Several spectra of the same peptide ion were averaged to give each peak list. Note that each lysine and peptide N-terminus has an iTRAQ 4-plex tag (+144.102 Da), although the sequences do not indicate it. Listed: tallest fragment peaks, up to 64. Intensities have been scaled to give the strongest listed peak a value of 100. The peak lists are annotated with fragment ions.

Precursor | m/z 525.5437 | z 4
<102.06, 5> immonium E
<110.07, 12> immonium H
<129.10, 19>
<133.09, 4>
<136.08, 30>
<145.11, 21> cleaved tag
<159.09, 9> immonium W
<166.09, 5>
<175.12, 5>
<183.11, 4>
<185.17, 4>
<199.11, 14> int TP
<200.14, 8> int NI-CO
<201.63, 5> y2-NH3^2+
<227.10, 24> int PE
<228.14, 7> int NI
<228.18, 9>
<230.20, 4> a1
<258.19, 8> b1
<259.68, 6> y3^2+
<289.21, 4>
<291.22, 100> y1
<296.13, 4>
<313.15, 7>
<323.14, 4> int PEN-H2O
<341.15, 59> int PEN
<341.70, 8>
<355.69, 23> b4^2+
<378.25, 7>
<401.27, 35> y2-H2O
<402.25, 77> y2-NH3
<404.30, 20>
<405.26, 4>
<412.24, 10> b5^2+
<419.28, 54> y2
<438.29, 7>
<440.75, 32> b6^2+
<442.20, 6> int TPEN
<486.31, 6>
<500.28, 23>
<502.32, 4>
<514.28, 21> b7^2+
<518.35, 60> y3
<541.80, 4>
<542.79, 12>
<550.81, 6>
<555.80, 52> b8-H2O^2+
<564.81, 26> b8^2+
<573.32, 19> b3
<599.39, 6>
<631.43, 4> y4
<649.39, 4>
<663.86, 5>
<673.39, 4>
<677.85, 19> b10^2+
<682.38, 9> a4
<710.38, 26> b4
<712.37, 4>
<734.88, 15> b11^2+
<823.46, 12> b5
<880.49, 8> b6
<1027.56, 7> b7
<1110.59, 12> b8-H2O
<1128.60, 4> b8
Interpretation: IWEHLGFTPENIVQK
Confidence: secure, 99%
Close rivals: none in contention
Mods: only the fixed ones
Elemental formula: C93[13C]6H151N23[15N]2O25
Stretches of unproven order: W2-E3, P9-E10

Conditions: The sample comes from Plasmodium falciparum. Fragmented using HCD.